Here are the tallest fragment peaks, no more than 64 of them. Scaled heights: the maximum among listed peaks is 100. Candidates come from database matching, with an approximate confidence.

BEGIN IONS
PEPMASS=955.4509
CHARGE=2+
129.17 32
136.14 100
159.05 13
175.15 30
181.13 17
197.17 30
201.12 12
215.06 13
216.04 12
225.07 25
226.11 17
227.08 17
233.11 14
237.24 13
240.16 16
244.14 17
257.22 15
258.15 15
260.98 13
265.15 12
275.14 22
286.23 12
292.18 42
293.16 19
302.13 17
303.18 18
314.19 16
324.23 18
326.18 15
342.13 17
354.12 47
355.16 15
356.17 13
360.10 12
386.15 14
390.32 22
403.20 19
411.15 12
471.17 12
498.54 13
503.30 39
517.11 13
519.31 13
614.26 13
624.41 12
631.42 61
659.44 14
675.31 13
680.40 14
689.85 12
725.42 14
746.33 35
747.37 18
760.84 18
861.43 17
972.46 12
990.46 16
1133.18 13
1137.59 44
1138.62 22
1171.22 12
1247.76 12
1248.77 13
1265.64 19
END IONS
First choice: (-17.03)-QLEYQQFEDDKLSQR
Reliability: 0.99
Close rivals: nothing close
PTMs: ammonia loss on the N-terminus
Molecular formula: C83H124N22O30
Calculated monoisotopic mass: 1908.8854 Da
Error: +1.0 ppm
Share of listed intensity explained: 47%
Bonds covered: 13 of 14
Protein match: Band 4.1-like protein 3 (Epb41l3, Q9WV92)
Residues: 84-98
Precursor neutral mass: 1908.887 Da
Order not shown by the fragments: Q1-L2
What each peak is: 136.14 [Y immonium], 175.15 [y1], 197.17 [a2], 225.07 [b2], 303.18 [y2], 326.18 [a3], 354.12 [b3], 355.16 [b3 13C], 390.32 [y3], 503.30 [y4], 517.11 [b4], 631.42 [y5], 746.33 [y6], 747.37 [y6 13C], 861.43 [y7], 972.46 [y8-H2O], 990.46 [y8], 1137.59 [y9], 1138.62 [y9 13C], 1265.64 [y10]

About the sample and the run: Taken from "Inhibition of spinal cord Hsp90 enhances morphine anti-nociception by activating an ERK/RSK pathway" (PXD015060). The sample material stems from Mus musculus. Sample details: material: spinal cord lysate; extract: SDS-PAGE gel slice, in-gel trypsin digest. Acquisition was done on Orbitrap Fusion Lumos. Expect fragment mass errors of up to 0.5 m/z.